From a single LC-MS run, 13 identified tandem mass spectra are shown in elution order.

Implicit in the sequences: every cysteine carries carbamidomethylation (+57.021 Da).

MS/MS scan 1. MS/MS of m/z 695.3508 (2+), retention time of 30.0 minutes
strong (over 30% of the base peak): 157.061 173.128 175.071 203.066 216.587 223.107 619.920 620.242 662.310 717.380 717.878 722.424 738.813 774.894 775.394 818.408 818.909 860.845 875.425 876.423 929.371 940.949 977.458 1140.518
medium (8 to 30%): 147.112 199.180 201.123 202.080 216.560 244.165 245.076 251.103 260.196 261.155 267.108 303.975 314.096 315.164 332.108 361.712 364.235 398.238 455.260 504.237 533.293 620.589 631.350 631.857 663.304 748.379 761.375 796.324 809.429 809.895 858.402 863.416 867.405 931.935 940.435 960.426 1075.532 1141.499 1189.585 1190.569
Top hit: TVNSLNVSANENK
Conf.: high, 99%
Chemical formula: C56H96N18O23; Mass error: -1.8 ppm; Bonds covered: 8 of 12; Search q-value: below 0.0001; From protein: CD166 antigen (ALCAM, A0A3Q1NA28); Order taken from the database: T1-V2, S4-L5, S8-A9, N10-E11
Peak identities: 147.112: y1, 173.128: a2, 201.123: b2, 261.155: y2, 315.164: b3, 504.237: y4, 662.310: y6, 761.375: y7, 858.402: y8-NH3, 875.425: y8, 1075.532: y10, 1189.585: y11

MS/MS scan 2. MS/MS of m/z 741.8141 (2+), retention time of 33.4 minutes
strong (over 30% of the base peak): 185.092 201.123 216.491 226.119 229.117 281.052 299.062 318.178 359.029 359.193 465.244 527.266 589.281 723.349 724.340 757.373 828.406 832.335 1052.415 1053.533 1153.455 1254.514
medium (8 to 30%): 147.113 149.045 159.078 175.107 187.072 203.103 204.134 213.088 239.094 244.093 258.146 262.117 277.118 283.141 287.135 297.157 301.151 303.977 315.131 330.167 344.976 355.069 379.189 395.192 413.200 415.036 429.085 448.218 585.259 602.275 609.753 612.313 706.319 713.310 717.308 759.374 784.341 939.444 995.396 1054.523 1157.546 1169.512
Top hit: DLTTGYDDNEPDK
Conf.: high, 99%
Chemical formula: C61H91N15O28; Mass error: -1.4 ppm; Bonds covered: 9 of 12; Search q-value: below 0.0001; From protein: PGM2 protein (PGM2, A6QQ11); Order taken from the database: D1-L2, G5-Y6, P11-D12
Peak identities: 147.113: y1, 201.123: a2, 229.117: b2, 330.167: b3, 359.193: y3, 413.200: b4-H2O, 585.259: y5-NH3, 602.275: y5, 717.308: y6, 832.335: y7, 995.396: b9, 1052.415: y9, 1153.455: y10, 1254.514: y11
Probably mixed in: GEGAPDAATEQAAPQAPAPSEEK, 3+, precursor 741.35. Ions: 187.072: b2, 244.093: b3, 315.131: b4, 589.281: y5, 757.373: y7, 828.406: y8, 1169.512: b13

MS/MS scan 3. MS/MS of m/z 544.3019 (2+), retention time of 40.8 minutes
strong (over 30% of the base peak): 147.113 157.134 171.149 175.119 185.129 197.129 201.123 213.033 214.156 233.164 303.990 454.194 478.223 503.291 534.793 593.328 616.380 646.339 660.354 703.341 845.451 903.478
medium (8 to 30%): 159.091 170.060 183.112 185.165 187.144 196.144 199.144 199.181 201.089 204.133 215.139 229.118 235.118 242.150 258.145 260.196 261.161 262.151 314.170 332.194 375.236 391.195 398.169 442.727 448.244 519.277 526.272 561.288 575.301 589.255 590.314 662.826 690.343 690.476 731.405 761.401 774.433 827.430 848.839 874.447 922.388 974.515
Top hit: LAEALAAATEK
Conf.: high, 99%
Chemical formula: C47H82N12O17; Mass error: -2.6 ppm; Bonds covered: 7 of 10; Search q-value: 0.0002; From protein: Tudor-interacting repair regulator protein (NUDT16L1, Q3MHX9); Order taken from the database: A4-L5, A8-E10
Peak identities: 147.113: y1, 157.134: a2, 185.129: b2, 258.145: y2-H2O, 314.170: b3, 448.244: y4, 519.277: y5, 590.314: y6, 774.433: y8, 903.478: y9, 974.515: y10

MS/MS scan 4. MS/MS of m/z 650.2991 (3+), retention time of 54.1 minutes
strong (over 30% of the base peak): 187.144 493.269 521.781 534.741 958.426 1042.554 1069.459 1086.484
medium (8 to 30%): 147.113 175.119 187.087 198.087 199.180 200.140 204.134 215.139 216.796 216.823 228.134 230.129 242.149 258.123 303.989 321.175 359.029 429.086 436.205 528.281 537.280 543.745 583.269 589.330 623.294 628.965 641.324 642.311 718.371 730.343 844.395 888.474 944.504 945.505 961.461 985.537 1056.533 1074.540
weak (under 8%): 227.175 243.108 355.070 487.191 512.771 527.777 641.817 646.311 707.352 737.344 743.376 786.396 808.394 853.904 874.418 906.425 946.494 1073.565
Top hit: M(+15.99)DDSALQLNHTANEFAR
Conf.: fairly high, 90%
Chemical formula: C80H125N25O30S; Mass error: +0.5 ppm; Bonds covered: 4 of 16; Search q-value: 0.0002; From protein: Sorting nexin (SNX18, A4IFN6); Order taken from the database: M1-D3, S4-H10, A12-A16
Peak identities: 175.119: y1, 628.965: precursor-CH4SO^3, 641.817: y11-H2O^2, 642.311: y11-NH3^2, 707.352: y6, 786.396: y14^2, 808.394: y7
Probably mixed in: AWGPGLETGQVGK, 2+, precursor 650.34. Ions: 147.113: y1, 204.134: y2, 258.123: b2, 589.330: y6, 718.371: y7, 888.474: y9, 985.537: y10, 1042.554: y11

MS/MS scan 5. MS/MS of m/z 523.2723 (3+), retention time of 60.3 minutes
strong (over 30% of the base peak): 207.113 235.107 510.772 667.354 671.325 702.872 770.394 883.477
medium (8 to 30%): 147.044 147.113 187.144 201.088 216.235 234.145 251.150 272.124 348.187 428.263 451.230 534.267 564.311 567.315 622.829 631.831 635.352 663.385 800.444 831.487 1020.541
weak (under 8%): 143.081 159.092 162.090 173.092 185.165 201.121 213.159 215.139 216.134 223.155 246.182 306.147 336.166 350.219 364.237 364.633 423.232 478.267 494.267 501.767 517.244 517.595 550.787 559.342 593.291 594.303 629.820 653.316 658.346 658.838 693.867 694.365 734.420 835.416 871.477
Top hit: YAAELHLVHWNSK
Conf.: high, 99%
Chemical formula: C73H106N20O19; Mass error: +0.5 ppm; Bonds covered: 12 of 12; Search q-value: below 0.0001; From protein: Carbonic anhydrase 3 (CA3, Q3SZX4); Order taken from the database: none
Peak identities: 143.081: int(AA), 147.113: y1, 159.092: imm W, 173.092: int(AE-CO), 185.165: int(LV-CO), 201.088: int(AE), 207.113: a2, 213.159: int(LV), 216.134: y2-H2O, 223.155: int(LH-CO), 234.145: y2, 235.107: b2, 251.150: int(LH), 272.124: int(AAE), 306.147: b3, 336.166: y5^2, 348.187: y3, 350.219: int(HLV), 364.237: int(LHL), 451.230: int(AELH), 501.767: y8-H2O^2, 510.772: y8^2, 517.244: y4-NH3, 517.595: precursor-NH3^3, 534.267: y4, 567.315: y9^2, 622.829: y10-H2O^2, 631.831: y10^2, 653.316: y5-H2O, 658.346: y11-H2O^2, 667.354: y11^2, 671.325: y5, 693.867: y12-H2O^2, 694.365: y12-NH3^2, 702.872: y12^2, 770.394: y6, 883.477: y7, 1020.541: y8

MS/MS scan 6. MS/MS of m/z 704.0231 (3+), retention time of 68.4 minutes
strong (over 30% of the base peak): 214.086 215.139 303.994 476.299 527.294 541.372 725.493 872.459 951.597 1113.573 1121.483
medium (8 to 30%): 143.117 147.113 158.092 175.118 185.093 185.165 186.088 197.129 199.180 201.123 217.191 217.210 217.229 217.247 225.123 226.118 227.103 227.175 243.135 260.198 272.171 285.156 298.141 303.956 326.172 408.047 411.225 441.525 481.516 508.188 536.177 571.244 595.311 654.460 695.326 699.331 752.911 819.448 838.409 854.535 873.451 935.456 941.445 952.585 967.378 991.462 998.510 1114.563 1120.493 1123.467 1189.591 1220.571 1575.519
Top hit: ELESM(+15.99)HQGGSSPEALPALLK
Conf.: fairly high, 90%
Chemical formula: C90H148N24O32S; Mass error: +3.0 ppm; Bonds covered: 9 of 19; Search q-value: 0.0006; From protein: Microtubule actin crosslinking factor 1 (MACF1, A0AAA9T0L5); Order taken from the database: E1-L2, E3-M5, H6-S11, P16-L18
Peak identities: 147.113: y1, 215.139: a2, 225.123: b2-H2O, 243.135: b2, 260.198: y2, 298.141: int(PEA), 411.225: int(PEAL), 476.299: y9^2, 541.372: y5, 654.460: y6, 725.493: y7, 752.911: y15^2, 854.535: y8, 951.597: y9

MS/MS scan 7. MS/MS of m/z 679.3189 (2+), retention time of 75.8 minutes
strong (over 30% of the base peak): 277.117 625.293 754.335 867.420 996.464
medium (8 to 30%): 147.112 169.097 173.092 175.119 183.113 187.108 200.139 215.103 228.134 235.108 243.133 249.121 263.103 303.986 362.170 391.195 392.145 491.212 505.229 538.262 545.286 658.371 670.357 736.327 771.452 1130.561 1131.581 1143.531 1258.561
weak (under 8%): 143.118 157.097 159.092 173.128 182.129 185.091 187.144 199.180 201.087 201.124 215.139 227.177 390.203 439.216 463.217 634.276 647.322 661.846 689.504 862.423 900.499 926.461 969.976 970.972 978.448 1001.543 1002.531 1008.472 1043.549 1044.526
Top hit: VDFELESFSER
Conf.: high, 99%
Chemical formula: C60H88N14O22; Mass error: +2.6 ppm; Bonds covered: 9 of 10; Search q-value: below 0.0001; From protein: Carboxypeptidase E (CPE, P04836); Order taken from the database: S9-E10
Peak identities: 175.119: y1, 187.108: a2, 215.103: b2, 215.139: int(EL-CO), 235.108: int(SF), 243.133: int(EL), 249.121: int(FE-CO), 263.103: int(DF), 277.117: int(FE), 362.170: b3, 390.203: int(FEL), 391.195: y3, 392.145: int(DFE), 463.217: a4, 491.212: b4, 505.229: int(DFEL), 538.262: y4, 625.293: y5, 736.327: y6-H2O, 754.335: y6, 867.420: y7, 978.448: y8-H2O, 996.464: y8, 1143.531: y9, 1258.561: y10

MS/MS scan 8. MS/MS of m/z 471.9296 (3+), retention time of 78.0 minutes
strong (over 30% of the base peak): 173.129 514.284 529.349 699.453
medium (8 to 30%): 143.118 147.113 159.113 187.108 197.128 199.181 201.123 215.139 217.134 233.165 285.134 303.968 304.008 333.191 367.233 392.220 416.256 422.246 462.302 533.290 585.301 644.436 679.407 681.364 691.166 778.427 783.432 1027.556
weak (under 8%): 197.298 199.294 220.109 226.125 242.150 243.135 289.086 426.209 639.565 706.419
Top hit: TVSVPFHLALSDK
Conf.: fairly high, 90%
Chemical formula: C65H104N16O19; Mass error: +0.4 ppm; Bonds covered: 5 of 12; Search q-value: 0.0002; From protein: RAB3 GTPase activating non-catalytic protein subunit 2 (RAB3GAP2, A0AAA9T768); Order taken from the database: T1-V2, S3-V4, P5-F6, H7-L8, A9-D12
Peak identities: 147.113: y1, 173.129: a2, 201.123: b2, 392.220: y7^2, 514.284: y9^2, 533.290: y5, 783.432: y7, 1027.556: y9

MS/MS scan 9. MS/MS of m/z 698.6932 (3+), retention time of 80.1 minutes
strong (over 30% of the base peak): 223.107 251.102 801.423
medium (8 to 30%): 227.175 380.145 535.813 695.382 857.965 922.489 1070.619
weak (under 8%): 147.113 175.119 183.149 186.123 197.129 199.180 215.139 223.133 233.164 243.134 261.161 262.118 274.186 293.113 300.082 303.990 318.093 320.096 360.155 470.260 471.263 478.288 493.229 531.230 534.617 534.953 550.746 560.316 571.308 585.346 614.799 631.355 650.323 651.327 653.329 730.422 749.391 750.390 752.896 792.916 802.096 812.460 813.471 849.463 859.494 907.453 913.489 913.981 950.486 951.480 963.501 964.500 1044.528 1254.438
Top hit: SYELPDGQVITIGNERFR
Conf.: fairly high, 90%
Chemical formula: C92H144N26O30; Mass error: +1.7 ppm; Bonds covered: 7 of 17; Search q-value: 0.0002; Order taken from the database: S1-Y2, G7-E15, R16-F17
Peak identities: 175.119: y1, 197.129: int(IT-H2O), 215.139: int(IT), 223.107: a2, 243.134: int(EL), 251.102: b2, 293.113: int(YE), 380.145: b3, 478.288: y3, 493.229: b4, 695.382: y12^2, 752.896: y13^2, 792.916: y14-NH3^2, 801.423: y14^2, 857.965: y15^2, 913.489: y16-H2O^2, 913.981: y16-NH3^2, 922.489: y16^2, 951.480: b17-H2O^2

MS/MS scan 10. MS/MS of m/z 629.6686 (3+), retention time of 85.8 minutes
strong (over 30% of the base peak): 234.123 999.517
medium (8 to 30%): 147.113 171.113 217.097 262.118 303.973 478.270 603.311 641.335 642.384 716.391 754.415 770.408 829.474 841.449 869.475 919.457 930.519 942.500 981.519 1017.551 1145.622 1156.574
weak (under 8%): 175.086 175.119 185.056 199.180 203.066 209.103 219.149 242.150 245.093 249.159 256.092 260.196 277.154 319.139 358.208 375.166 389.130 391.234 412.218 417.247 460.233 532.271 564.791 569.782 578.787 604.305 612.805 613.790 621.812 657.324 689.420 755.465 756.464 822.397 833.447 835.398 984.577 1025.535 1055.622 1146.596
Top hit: LPPGEYIVVPSTFEPNK
Conf.: fairly high, 90%
Chemical formula: C89H135N19O26; Mass error: +0.7 ppm; Bonds covered: 7 of 16; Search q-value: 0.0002; From protein: Calpain-2 catalytic subunit (CAPN2, Q27971); Order taken from the database: L1-Y6, S11-E14, P15-N16
Peak identities: 147.113: y1, 358.208: y3, 460.233: y8^2, 657.324: b6, 770.408: b7, 822.397: y7, 869.475: b8, 919.457: y8
Probably mixed in: IGASTLLADIER, 2+, precursor 629.85. Ions: 171.113: b2, 175.119: y1, 242.150: b3, 417.247: y3, 532.271: y4, 603.311: y5, 716.391: y6, 829.474: y7, 930.519: y8, 1017.551: y9, 1145.622: y11

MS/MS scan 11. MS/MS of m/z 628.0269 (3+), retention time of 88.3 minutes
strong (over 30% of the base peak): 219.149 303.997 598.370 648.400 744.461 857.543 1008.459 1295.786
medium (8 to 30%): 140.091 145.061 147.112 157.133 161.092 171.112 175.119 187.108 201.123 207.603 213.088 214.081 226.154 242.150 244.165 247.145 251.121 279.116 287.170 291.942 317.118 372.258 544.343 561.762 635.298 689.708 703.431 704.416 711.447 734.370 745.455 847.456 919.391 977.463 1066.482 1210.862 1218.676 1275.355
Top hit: GSSGGIQPDLLISLTAPKK
Conf.: fairly high, 90%
Chemical formula: C83H144N22O27; Mass error: +0.9 ppm; Bonds covered: 7 of 18; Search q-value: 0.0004; Order taken from the database: G1-S2, S3-Q7, P8-L11, S13-L14, T15-A16, P17-K18
Peak identities: 145.061: b2, 147.112: y1, 214.081: b3-H2O, 372.258: y3, 544.343: y5, 648.400: y12^2, 703.431: y13-H2O^2, 744.461: y7, 857.543: y8, 1295.786: y12

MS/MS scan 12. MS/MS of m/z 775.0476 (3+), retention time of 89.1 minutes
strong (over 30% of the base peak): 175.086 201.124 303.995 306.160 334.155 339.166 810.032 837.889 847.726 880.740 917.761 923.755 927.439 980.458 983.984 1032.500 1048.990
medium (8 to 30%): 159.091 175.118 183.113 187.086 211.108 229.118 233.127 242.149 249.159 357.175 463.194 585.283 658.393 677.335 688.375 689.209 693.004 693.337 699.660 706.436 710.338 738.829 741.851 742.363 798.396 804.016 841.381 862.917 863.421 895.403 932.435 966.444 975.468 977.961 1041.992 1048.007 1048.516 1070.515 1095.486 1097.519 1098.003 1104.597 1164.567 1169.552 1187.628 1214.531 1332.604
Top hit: EVQLEELEAGRDLMSTEAFR
Conf.: high, 99%
Chemical formula: C98H159N27O36S; Mass error: +2.1 ppm; Bonds covered: 10 of 19; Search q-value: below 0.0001; From protein: Galactokinase (GALK1, A6H768); Order taken from the database: E1-V2, A9-L13, S15-F19
Peak identities: 175.118: y1, 201.124: a2, 211.108: b2-H2O, 229.118: b2, 339.166: b3-H2O, 357.175: b3, 677.335: y12^2, 710.338: y6, 741.851: y13^2, 798.396: y14^2, 841.381: y7, 862.917: y15^2, 863.421: y15^2 M+1, 927.439: y16^2, 975.468: y17-NH3^2, 983.984: y17^2, 1048.007: y18^2, 1048.516: y18^2 M+1

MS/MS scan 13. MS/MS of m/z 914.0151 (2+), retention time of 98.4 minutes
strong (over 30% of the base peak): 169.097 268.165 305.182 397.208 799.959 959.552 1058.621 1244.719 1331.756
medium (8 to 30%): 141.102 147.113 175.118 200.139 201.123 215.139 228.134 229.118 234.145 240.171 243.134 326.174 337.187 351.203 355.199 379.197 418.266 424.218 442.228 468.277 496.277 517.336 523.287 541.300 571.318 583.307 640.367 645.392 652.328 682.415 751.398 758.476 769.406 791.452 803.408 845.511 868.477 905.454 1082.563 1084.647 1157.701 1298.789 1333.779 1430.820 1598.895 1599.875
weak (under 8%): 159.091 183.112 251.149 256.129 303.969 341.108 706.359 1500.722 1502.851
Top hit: VEPAVSSVVNSIQVLASK
Conf.: high, 99%
Chemical formula: C80H139N21O27; Mass error: +0.4 ppm; Bonds covered: 15 of 17; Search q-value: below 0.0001; From protein: Ribosome binding protein 1 (RRBP1, F1MDC1); Order taken from the database: V1-E2, S7-V8
Peak identities: 141.102: int(PA-CO), 147.113: y1, 169.097: int(PA), 200.139: int(QV-CO), 201.123: a2, 228.134: int(QV), 229.118: b2, 234.145: y2, 268.165: int(PAV), 305.182: y3, 326.174: b3, 355.199: int(PAVS), 379.197: b4-H2O, 397.208: b4, 418.266: y4, 442.228: int(PAVSS), 496.277: b5, 517.336: y5, 541.300: int(PAVSSV), 583.307: b6, 645.392: y6, 652.328: b7-H2O, 751.398: b8-H2O, 758.476: y7, 769.406: b8, 791.452: y16-NH3^2, 799.959: y16^2, 845.511: y8, 868.477: b9, 959.552: y9, 1058.621: y10, 1244.719: y12, 1331.756: y13, 1430.820: y14

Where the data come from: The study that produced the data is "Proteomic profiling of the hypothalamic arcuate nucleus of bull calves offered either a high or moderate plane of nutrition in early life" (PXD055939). The sample under study is from Bos taurus. Conditions of this sample: material: hypothalamic arcuate nucleus. Digestion: trypsin. These are HCD spectra acquired on Q Exactive HF.